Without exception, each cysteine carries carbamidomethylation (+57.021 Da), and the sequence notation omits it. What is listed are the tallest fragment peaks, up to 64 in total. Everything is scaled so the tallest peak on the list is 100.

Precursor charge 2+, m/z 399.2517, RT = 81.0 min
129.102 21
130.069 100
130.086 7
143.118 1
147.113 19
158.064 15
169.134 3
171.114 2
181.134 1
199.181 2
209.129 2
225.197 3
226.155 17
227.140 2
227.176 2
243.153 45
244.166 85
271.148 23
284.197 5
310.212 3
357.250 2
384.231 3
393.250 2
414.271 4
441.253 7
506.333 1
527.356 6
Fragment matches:
129.102 → y1-H2O
130.069 → a1
130.086 → y1-NH3
143.118 → LG-CO internal
147.113 → y1
158.064 → b1
171.114 → LG internal
199.181 → LL-CO internal
226.155 → y2-H2O
227.140 → y2-NH3
227.176 → LL internal
243.153 → a2
244.166 → y2
271.148 → b2
284.197 → LLG internal
384.231 → b3
414.271 → y4
527.356 → y5
Putative IDs:
1) (+26)-MLLLGPK - 65%
2) (+26)-MLLGLPK - 25%
Precursor neutral mass: 796.489 Da

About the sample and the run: Protein cleavage by trypsin. Instrument: Q Exactive; fragmentation: HCD.